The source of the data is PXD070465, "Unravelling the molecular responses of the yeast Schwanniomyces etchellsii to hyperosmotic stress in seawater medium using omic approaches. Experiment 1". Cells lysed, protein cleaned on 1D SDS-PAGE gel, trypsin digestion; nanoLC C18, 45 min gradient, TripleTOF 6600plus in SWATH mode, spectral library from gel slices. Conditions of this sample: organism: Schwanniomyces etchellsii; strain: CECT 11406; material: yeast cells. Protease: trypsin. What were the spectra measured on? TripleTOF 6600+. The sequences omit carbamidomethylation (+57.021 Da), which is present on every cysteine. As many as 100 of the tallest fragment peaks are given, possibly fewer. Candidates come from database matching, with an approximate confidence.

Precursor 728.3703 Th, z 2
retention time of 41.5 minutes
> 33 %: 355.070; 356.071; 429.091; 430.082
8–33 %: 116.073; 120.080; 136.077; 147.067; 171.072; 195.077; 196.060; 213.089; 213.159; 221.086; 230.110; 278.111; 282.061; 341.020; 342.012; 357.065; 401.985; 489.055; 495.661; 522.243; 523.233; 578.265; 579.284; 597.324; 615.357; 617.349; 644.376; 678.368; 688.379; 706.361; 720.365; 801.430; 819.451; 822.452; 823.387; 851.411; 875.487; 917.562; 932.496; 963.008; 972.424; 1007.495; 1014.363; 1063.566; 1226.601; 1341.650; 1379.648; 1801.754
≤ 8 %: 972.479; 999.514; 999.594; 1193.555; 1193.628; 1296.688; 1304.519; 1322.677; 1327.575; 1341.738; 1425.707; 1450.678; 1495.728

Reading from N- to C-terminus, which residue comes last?
Residue: proline (P).

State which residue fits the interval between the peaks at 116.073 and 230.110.
The gap equals 114.037 and corresponds to asparagine (N), which has a residue mass of 114.043.

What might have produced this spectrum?
VLLSAMGFPFYNP 0.99

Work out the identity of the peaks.
* 116.073 = y1
* 120.080 = F immonium
* 136.077 = Y immonium
* 213.089 = y2-NH3
* 213.159 = b2
* 230.110 = y2
* 615.357 = b6
* 801.430 = b8-H2O
* 819.451 = b8
* 972.424 = y8
* 1063.566 = b10
* 1322.677 = b12-H2O